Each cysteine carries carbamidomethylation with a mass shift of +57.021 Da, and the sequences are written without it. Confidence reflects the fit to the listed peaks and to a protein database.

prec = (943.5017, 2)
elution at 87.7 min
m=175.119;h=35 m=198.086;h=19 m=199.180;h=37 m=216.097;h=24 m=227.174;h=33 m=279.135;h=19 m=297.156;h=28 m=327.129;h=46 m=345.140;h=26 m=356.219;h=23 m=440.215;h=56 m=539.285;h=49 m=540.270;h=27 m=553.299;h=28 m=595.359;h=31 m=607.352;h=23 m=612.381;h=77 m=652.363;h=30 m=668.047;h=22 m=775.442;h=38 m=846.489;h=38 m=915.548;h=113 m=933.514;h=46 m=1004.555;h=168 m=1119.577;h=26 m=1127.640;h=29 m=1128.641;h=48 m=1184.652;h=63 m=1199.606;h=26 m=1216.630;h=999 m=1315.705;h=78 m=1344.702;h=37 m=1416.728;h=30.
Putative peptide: ILENTVPDASAYPVLQR
Confidence: almost certain
Chemical formula: C84H136N22O27 | Calculated mass: 1884.9945 Da | Precursor mass error: -3.0 ppm | Bonds covered: 12 of 16 | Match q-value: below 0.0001 | Protein match: Rho guanine nucleotide exchange factor 37 (ARHGEF37, A1IGU5) | Location: 182-198 | Taxon: Homo sapiens | Precursor neutral mass: 1884.989 Da
Peaks accounted for:
1216.630	y11
1004.555	y9
1315.705	y12
612.381	y5
933.514	y8
327.129	int(ENT-H2O)
846.489	y7
775.442	y6
199.180	a2
175.119	y1
227.174	b2
595.359	y5-NH3
1416.728	y13
652.363	b6-H2O
553.299	b5-H2O
345.140	int(ENT)
1199.606	y11-NH3
1119.577	y10
216.097	int(NT)
356.219	b3
198.086	int(NT-H2O)

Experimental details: Species sampled: Homo sapiens. Recorded for this sample: material: retinal pigment epithelium, organelle-enriched fraction; clinical group: no AMD (Minnesota Grading System stage 1). The peptides result from digestion with trypsin. Instrument of acquisition: Orbitrap Fusion Lumos.